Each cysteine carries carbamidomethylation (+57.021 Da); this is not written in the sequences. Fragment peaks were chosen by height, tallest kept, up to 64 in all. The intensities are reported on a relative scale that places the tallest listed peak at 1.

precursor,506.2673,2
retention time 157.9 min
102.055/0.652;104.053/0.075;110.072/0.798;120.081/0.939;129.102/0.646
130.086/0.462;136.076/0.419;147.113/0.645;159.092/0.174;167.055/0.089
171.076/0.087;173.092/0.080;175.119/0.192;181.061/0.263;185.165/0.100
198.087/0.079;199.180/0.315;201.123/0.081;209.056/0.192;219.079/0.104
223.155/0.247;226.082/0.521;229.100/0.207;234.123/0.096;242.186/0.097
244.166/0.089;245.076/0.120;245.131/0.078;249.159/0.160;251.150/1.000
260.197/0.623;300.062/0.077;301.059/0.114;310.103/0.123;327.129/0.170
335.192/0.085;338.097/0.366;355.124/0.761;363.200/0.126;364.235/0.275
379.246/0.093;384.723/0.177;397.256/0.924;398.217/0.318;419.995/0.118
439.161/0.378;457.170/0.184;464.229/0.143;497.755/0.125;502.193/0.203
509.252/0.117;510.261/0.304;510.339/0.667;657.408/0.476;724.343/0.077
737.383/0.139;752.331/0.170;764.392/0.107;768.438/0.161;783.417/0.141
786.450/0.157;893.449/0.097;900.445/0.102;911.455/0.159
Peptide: (pyro)-QNEFLHLK
Chance of being right: 0.99
Precursor mass error: +1.5 ppm
Cleavages seen: 6 of 7
Protein: Fibrous sheath-interacting protein 2 (FSIP2, Q5CZC0)
Location: 839-846
Observed mass: 1010.520 Da
Marked peaks: 147.11: y1; 260.20: y2; 397.26: y3; 510.34: y4; 657.41: y5; 786.45: y6; 226.08: b2; 355.12: b3; 502.19: b4; 752.33: b6; 129.10: y1-18; 130.09: y1-17; 242.19: y2-18; 379.25: y3-18; 768.44: y6-18; 384.72: y6-18(2+); 209.06: b2-17; 338.10: b3-17; 198.09: a2; 327.13: a3; 724.34: a6; 497.76: precursor-17(2+); 223.16: int LH-28; 251.15: int LH; 364.24: int LHL; 398.22: int FLH; 102.06: immonium E; 110.07: immonium H; 120.08: immonium F

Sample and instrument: Species of origin: Homo sapiens. Sample details: material: ejaculated spermatozoa. The peptides result from digestion with trypsin. The method of fragmentation was HCD.